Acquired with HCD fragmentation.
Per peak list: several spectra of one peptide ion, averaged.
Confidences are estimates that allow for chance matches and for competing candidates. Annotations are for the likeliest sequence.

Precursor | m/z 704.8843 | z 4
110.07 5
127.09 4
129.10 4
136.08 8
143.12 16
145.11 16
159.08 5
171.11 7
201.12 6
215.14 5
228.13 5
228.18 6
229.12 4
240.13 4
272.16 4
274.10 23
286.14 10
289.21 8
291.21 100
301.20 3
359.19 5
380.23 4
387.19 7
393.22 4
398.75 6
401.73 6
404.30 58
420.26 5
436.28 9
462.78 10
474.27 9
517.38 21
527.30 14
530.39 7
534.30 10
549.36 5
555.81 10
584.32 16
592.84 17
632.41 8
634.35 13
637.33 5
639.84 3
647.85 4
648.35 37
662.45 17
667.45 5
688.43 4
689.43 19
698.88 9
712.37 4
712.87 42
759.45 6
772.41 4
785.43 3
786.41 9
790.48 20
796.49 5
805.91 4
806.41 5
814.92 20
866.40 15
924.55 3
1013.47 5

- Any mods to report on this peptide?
  Yes. Reportable: an iTRAQ 4-plex tag on the N-terminus, an iTRAQ 4-plex tag on K2 and an iTRAQ 4-plex tag on K22.

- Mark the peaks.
  y1 +K(itraq4) at 291.21; y2 +I at 404.30; y3 +I at 517.38; y4 +D at 632.41; y5 +G at 689.43; y6 +T at 790.48; b2 +(itraq4)-IK(itraq4) at 530.39; b3 +H at 667.45; b4 +E at 796.49; b4^2+ at 398.75; b5 +Q at 924.55; b5^2+ at 462.78; b6^2+ +E at 527.30; b7^2+ +G at 555.81; b8^2+ +G at 584.32; b9^2+ +Q at 648.35; b10^2+ +E at 712.87; b11^2+ +F at 786.41; b12^2+ +G at 814.92; b9-17^2+ at 639.84; b12-18^2+ at 805.91; b12-17^2+ at 806.41; internal GI-28 at 143.12; internal TG at 159.08; internal GI at 171.11; internal ID-28 at 201.12; internal IT at 215.14; internal ID at 229.12; internal GIT at 272.16; internal TGD at 274.10; internal GID at 286.14; internal DGIT at 387.19; imm H at 110.07; tag ion at 145.11

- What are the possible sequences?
  (itraq4)-IK(itraq4)HEQEGGQEFGIDGITGDIIK(itraq4) (confidence 0.99)

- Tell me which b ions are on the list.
  b2, b3, b4, b5, b6, b7, b8, b9, b10, b11 and b12.